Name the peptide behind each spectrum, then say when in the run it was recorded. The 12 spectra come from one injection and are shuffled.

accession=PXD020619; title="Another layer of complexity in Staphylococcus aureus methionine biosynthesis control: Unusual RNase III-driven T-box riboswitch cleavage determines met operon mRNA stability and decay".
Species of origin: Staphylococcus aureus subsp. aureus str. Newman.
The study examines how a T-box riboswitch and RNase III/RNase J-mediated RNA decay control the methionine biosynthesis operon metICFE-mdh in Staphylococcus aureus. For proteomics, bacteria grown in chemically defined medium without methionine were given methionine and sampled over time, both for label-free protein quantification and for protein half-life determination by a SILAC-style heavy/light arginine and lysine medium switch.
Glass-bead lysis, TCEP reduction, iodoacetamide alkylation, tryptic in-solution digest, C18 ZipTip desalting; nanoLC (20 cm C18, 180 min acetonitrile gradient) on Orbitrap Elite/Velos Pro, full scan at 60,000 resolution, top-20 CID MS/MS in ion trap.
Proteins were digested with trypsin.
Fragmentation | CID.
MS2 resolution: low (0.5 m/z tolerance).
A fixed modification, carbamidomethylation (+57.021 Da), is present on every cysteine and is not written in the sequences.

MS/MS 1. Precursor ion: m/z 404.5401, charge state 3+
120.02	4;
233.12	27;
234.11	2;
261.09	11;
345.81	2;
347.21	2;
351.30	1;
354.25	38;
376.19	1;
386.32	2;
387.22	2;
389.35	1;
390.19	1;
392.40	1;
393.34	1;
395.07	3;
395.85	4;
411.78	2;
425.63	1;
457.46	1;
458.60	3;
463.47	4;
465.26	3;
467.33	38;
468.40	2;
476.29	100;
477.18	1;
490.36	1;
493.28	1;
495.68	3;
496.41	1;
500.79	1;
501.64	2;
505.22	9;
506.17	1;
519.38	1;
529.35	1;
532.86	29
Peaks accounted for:
mz,ion
476.29,y8²⁺
354.25,y6²⁺
467.33,y8-H2O²⁺
532.86,y9²⁺
233.12,a2 or y4²⁺
261.09,b2
505.22,b4
465.26,y4
411.78,y7²⁺
506.17,b4+i
Likeliest peptide: FIEDNKNGFK
Estimated confidence: 99%
RT: 43.1 min

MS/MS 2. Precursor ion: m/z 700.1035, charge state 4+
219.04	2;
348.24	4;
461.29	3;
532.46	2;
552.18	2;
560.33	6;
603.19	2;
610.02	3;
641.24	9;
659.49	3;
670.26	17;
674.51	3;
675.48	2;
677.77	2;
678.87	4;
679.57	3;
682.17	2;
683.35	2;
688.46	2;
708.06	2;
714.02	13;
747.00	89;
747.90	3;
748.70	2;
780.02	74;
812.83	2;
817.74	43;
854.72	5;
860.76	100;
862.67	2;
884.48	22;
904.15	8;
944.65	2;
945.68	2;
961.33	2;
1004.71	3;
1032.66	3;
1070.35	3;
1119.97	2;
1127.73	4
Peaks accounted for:
mz,ion
860.76,y23³⁺
747.00,y20³⁺
780.02,y21³⁺
817.74,y22³⁺ or b22³⁺
884.48,y24³⁺ or b24³⁺
670.26,y18³⁺
714.02,y19³⁺
641.24,y17³⁺
904.15,y16²⁺
560.33,b5
348.24,b3
461.29,b4
1070.35,y19²⁺
610.02,y11²⁺
1004.71,y18²⁺
674.51,y12²⁺
659.49,b6
1032.66,y9
219.04,b2
532.46,a5
Likeliest peptide: FAELVVMSNPSKFEDAEDIAKESLK
Estimated confidence: 99%
RT: 116.7 min

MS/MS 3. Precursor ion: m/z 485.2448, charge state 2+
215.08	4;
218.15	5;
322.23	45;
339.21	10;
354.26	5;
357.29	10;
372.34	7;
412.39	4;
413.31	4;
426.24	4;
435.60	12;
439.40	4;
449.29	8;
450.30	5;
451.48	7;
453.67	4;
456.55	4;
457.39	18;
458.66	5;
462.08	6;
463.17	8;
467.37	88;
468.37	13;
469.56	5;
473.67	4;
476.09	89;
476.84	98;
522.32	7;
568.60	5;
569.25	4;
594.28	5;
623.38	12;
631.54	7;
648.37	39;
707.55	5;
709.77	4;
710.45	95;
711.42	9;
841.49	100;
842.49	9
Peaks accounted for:
mz,ion
841.49,y7
710.45,y6
476.09,prec-H2O²⁺
322.23,y2
648.37,b6
623.38,y5
842.49,y7+i
711.42,y6+i
522.32,y4
Likeliest peptide: KMSTAEFR
Estimated confidence: 99%
RT: 27.1 min

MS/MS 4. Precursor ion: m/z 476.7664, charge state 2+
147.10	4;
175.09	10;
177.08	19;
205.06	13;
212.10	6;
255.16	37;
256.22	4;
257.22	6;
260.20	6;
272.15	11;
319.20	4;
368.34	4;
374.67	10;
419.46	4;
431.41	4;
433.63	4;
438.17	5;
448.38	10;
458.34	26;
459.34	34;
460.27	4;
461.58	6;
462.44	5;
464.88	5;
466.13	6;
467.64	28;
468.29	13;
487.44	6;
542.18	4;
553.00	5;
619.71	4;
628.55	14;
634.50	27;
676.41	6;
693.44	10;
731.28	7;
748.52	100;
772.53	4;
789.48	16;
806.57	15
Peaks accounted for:
mz,ion
748.52,y6
467.64,prec-H2O²⁺
634.50,y5
177.08,a2
789.48,b7-NH3
806.57,b7
205.06,b2
693.44,b6
448.38,b4-H2O or y7²⁺
374.67,y6²⁺
487.44,y4
466.13,b4
676.41,b6-NH3
260.20,y2
319.20,b3
147.10,y1
Likeliest peptide: GFNFNIIK
Estimated confidence: 99%
RT: 92.3 min

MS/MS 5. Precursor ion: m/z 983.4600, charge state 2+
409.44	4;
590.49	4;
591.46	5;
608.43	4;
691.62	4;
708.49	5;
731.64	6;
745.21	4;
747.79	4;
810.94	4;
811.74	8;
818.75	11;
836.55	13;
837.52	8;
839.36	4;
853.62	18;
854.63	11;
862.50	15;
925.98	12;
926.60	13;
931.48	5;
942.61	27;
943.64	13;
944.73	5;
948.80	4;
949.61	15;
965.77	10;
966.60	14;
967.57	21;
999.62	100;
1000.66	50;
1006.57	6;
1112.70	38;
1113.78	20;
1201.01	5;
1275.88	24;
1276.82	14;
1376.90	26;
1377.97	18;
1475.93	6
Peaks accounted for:
mz,ion
999.62,y10
1000.66,y10+i
1112.70,y11
942.61,y9
1376.90,y13
1275.88,y12
967.57,b9
1113.78,y11+i
1377.97,y13+i
949.61,b9-H2O
1276.82,y12+i
943.64,y9+i
836.55,b8-H2O
925.98,y18²⁺
818.75,y15²⁺
837.52,b8-H2O+i
1006.57,b10-H2O
731.64,y7
1475.93,y14
590.49,b6
409.44,y3
691.62,b7
Likeliest peptide: DGASCVTYIGPNGAGHYVK
Estimated confidence: 99%
RT: 66.6 min

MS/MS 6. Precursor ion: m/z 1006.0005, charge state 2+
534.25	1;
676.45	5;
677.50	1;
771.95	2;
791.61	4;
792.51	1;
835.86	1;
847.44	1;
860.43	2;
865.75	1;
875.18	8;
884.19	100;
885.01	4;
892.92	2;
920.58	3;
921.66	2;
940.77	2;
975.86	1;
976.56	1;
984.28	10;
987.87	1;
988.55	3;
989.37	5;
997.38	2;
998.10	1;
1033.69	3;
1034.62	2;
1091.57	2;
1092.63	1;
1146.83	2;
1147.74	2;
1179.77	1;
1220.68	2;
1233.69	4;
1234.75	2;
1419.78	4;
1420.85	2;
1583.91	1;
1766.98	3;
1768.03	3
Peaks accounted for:
mz,ion
884.19,y15²⁺
875.18,y15-H2O²⁺
676.45,y5
1233.69,y10
1419.78,y12
791.61,y6
1033.69,y8
920.58,y7
1766.98,y15
1768.03,y15+i
1420.85,y12+i
1146.83,y9
940.77,y16²⁺
1034.62,y8+i
1091.57,b10
1234.75,y10+i
921.66,y7+i
1220.68,b11
1147.74,y9+i
1092.63,b10+i
792.51,y6+i
847.44,b8-H2O
677.50,y5+i
Likeliest peptide: MIPSYGESLIEDEKLMR
Estimated confidence: 99%
RT: 103.3 min

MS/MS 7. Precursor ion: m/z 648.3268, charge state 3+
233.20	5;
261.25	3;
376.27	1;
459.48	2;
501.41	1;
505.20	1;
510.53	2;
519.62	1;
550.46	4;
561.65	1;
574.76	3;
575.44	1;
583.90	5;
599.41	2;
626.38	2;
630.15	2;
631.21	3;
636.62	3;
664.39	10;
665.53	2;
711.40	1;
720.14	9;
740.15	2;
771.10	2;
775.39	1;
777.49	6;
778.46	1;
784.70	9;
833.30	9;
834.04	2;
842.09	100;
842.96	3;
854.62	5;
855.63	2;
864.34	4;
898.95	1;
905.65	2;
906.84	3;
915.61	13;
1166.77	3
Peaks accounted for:
mz,ion
842.09,y13²⁺
915.61,y14²⁺
664.39,y5
784.70,y12²⁺
833.30,y13-H2O²⁺
720.14,y11²⁺
777.49,y6
583.90,b9²⁺
233.20,a2
550.46,y4
261.25,b2
1166.77,b9
771.10,b12²⁺
905.65,y7
665.53,y5+i
778.46,y6+i
Likeliest peptide: LFDEFRETQINFQQK
Estimated confidence: 99%
RT: 105.2 min

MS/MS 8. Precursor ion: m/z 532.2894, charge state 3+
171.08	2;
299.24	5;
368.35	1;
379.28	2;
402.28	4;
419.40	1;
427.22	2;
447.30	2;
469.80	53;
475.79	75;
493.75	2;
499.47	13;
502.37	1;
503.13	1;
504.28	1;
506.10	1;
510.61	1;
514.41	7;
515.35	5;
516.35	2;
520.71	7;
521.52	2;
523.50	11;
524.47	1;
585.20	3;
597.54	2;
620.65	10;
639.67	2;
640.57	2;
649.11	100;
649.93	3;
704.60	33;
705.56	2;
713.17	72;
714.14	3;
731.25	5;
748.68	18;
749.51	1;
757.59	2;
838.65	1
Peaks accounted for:
mz,ion
649.11,y14²⁺
475.79,y15³⁺
713.17,y15²⁺
748.68,y16²⁺
499.47,y16³⁺
620.65,y13²⁺
520.71,y11²⁺
299.24,b3
402.28,y4
171.08,b2
427.22,b5
Likeliest peptide: VAQGAKPGEGGQLPGTK
Estimated confidence: 99%
RT: 31.4 min

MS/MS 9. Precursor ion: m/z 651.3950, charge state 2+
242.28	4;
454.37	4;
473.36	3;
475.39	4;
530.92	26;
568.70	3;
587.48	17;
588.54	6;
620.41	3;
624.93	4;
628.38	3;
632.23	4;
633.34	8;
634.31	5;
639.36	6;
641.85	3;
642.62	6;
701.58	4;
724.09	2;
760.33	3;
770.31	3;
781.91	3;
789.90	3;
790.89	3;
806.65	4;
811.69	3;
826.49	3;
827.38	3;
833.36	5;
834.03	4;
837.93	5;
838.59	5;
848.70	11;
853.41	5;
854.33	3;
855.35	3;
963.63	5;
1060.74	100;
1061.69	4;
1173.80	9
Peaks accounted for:
mz,ion
1060.74,y10
530.92,y10²⁺
587.48,y11²⁺
848.70,y8
1173.80,y11
642.62,prec-H2O²⁺
963.63,y9
242.28,b2
1061.69,y10+i
701.58,y7
454.37,b4
475.39,y5
Likeliest peptide: KLPDFILSLGAK
Estimated confidence: 99%
RT: 113.0 min

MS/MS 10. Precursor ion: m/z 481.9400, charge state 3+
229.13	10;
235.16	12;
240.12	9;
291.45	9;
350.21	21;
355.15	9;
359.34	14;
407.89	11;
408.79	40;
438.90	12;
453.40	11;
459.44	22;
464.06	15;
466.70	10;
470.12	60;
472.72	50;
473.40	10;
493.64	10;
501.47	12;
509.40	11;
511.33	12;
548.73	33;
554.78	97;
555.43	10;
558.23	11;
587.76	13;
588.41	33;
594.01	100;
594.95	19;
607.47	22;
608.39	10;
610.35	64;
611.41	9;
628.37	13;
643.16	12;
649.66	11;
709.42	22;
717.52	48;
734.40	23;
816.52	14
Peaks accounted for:
mz,ion
594.01,y11²⁺
610.35,b6-H2O
717.52,y6
408.79,y7²⁺
588.41,y5
709.42,b7-H2O
459.44,y4
816.52,y7
359.34,y6²⁺
628.37,b6
511.33,b5-H2O
558.23,y10²⁺
493.64,b9²⁺ or y9²⁺
240.12,b2-H2O or y6³⁺
611.41,b6-H2O+i
Likeliest peptide: EKAEAVVEEIKAK
Estimated confidence: 99%
RT: 48.5 min

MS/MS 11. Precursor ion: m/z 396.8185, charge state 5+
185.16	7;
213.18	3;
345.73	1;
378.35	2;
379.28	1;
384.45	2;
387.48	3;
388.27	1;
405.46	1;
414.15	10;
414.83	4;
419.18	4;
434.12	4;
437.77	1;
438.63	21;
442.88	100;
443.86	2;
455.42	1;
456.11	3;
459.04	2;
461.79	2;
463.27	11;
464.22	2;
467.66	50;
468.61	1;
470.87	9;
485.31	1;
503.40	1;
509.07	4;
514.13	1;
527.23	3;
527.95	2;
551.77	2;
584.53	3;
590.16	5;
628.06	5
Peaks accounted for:
mz,ion
414.15,y7²⁺
470.87,y8²⁺
185.16,a2
628.06,y11²⁺
213.18,b2
Likeliest peptide: LVDKAAQSNLIHSNKADR
Estimated confidence: 99%
RT: 32.9 min

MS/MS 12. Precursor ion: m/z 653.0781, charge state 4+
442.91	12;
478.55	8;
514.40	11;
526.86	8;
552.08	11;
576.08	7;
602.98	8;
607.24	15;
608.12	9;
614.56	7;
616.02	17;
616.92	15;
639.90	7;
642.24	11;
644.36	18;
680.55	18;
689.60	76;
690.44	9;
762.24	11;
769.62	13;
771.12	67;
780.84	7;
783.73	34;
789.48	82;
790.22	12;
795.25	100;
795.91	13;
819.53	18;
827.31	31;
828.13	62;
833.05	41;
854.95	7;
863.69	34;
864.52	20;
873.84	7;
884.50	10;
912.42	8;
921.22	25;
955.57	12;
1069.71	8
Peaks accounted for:
mz,ion
795.25,y20³⁺
689.60,y11²⁺
771.12,y12²⁺
828.13,y13²⁺
833.05,y21³⁺
863.69,y14²⁺
921.22,y15²⁺
680.55,y11-H2O²⁺
616.02,y10²⁺
769.62,b7
442.91,b8²⁺
955.57,b9
514.40,y12³⁺
552.08,y9²⁺
884.50,b8
1069.71,b10
478.55,b9²⁺
873.84,b15²⁺
576.08,y14³⁺
614.56,y15³⁺
Likeliest peptide: LLDKGEIDANYFQHTPYLNTEK
Estimated confidence: 99%
RT: 97.1 min